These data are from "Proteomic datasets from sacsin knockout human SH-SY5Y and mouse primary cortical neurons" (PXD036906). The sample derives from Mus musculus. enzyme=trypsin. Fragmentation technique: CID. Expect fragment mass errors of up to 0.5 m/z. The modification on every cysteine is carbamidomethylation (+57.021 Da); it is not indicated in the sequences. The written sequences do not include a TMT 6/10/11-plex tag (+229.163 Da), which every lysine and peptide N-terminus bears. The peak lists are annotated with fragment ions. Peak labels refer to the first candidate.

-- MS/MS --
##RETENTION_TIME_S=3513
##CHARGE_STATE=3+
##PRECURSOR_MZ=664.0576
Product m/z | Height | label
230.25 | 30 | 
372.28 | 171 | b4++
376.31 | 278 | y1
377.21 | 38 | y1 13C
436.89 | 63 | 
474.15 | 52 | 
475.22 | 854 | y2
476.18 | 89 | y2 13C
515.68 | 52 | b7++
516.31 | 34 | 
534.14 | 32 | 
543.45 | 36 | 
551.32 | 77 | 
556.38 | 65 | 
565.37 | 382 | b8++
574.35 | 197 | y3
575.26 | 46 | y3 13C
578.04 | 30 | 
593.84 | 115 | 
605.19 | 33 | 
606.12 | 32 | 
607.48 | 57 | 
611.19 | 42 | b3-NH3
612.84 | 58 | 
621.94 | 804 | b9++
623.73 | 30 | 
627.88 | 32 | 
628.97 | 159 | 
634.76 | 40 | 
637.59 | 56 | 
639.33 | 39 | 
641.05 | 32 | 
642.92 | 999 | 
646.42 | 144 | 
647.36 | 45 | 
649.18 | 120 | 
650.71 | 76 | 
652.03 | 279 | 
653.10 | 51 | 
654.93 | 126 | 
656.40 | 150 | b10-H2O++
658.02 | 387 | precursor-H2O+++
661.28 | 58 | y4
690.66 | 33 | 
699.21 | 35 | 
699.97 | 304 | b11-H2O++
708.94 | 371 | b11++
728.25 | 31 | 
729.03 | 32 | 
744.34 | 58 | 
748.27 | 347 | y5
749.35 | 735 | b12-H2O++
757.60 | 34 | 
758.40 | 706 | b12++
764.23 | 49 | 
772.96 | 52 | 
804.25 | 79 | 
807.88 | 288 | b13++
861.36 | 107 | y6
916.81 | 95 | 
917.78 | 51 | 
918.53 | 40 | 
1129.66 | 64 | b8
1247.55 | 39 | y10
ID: IREDEGTVLSSVVK, probability 99%
Elemental formula: C81[13C]8H154N20[15N]2O28
Bond coverage: 8 of 13
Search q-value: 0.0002
Protein match: CXXC-type zinc finger protein 1 (Cxxc1, Q9CWW7)
Residues: 258-271
Order not fixed by the main ion series: I1-D4, E5-T7